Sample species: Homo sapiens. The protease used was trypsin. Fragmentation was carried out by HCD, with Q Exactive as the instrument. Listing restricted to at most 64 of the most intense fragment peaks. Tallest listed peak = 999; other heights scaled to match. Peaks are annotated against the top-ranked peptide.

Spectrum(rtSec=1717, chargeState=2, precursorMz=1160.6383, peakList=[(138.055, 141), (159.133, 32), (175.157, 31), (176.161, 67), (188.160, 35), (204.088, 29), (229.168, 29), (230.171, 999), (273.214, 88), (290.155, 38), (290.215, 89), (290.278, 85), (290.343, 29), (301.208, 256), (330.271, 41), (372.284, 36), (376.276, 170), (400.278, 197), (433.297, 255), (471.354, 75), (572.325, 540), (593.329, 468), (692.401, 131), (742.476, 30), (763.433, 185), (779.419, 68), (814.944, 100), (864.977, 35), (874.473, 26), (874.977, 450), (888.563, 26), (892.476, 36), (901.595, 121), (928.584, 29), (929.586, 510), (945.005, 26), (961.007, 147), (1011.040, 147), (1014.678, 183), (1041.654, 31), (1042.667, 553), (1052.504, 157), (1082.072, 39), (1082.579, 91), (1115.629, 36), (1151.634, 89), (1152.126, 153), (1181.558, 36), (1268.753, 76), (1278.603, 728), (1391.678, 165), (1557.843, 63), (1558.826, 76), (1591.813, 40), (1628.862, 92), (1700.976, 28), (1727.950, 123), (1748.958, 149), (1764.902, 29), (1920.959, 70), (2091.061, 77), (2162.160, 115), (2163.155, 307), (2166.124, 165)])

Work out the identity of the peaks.
376.28 = y1 +K(+229.16) | 433.30 = y2 +G | 593.33 = y3 +C(+57.02) | 692.40 = y4 +V | 763.43 = y5 +A | 892.48 = y6 +E | 1052.50 = y7 +C(+57.02) | 1181.56 = y8 +E | 1278.60 = y9 +P | 1391.68 = y10 +L | 1748.96 = y11 +K(+229.16) | 874.98 = y11²⁺ | 1920.96 = y13 +GD | 961.01 = y13²⁺ | 301.21 = b1 +(+229.16)-A | 400.28 = b2 +V | 572.33 = b4 +GD | 929.59 = b5 +K(+229.16) | 1042.67 = b6 +L | 1268.75 = b8 +PE | 1557.84 = b10 +C(+57.02)E | 779.42 = b10²⁺ | 1628.86 = b11 +A | 814.94 = b11²⁺ | 1727.95 = b12 +V | 874.47 = y6-H2O | 273.21 = a1 | 372.28 = a2 | 901.60 = a5 | 1014.68 = a6 | 1151.63 = parent-H2O²⁺ | 1152.13 = parent-NH3²⁺ | 230.17 = whole tag

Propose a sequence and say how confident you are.
(+229.16)-AVGDK(+229.16)LPEC(+57.02)EAVC(+57.02)GK(+229.16) [99%]

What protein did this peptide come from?
Haptoglobin (HP, P00738), residues 137 to 151 (shared; other genes: 1).